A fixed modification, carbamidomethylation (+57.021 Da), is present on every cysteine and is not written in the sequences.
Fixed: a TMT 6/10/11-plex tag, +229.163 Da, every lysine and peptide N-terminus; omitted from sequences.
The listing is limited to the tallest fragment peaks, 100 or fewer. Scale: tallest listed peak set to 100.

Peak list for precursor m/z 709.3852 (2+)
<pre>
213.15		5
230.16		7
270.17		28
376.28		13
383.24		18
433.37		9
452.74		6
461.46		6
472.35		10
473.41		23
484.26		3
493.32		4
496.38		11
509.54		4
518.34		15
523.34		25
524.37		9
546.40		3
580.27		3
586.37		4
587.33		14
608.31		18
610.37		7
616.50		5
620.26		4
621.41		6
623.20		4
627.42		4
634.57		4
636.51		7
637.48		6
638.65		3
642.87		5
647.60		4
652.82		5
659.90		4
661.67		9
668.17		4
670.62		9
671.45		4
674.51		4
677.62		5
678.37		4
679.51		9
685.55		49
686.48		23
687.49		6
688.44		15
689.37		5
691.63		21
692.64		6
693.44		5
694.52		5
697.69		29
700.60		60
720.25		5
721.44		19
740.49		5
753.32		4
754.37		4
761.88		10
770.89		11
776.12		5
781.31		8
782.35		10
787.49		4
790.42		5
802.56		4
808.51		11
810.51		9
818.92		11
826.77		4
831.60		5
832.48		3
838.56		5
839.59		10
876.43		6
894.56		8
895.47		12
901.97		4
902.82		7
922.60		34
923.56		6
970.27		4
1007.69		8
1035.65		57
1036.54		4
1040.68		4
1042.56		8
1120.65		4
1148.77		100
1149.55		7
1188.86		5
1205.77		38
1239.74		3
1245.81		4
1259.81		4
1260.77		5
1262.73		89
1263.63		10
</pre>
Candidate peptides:
* SSGFLSNLLGGH [secure]
Mods: only the fixed ones
Elemental formula: C60[13C]4H101N16[15N]O19
Calculated mass: 1416.7564 Da
Precursor error: -0.4 ppm
Explained intensity: 50%
Cleavages seen: 9 of 11
From protein: Reticulophagy regulator 1 (RETREG1, Q9H6L5)
Species: Homo sapiens
Precursor neutral mass: 1416.756 Da
Residues whose order the peaks leave open: S1-G3
Explained peaks: y2 at 213.15; y3 at 270.17; y4 at 383.24; y5 at 496.38; y6 at 610.37; y8 at 810.51; b3 at 461.46; b4 at 608.31; b5 at 721.44; b6 at 808.51; b7 at 922.60; b8 at 1035.65; b9 at 1148.77; b10 at 1205.77; b11 at 1262.73; y7-H2O at 679.51; b6-H2O at 790.42; b11-NH3 at 1245.81; a2 at 376.28; a3 at 433.37; a7 at 894.56; a8 at 1007.69; parent-H2O²⁺ at 700.60; b7 M+1 at 923.56; b8 M+1 at 1036.54; b11 M+1 at 1263.63

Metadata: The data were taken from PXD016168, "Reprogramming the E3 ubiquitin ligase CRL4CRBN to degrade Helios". Sample: Homo sapiens. The sample: run type: fraction series; strain: Jurkat; material: cells; health: T-cell acute lymphoblastic leukemia cell line; time: 4 hours; tmt channels: vehicle (DMSO) x3, ALV1 1 µM, ALV2 1 µM; fraction: 17. The enzyme used for digestion was trypsin. The measurements used Orbitrap Fusion Lumos as the mass spectrometer and CID for fragmentation. The fragment scans are low resolution (about ±0.5 m/z).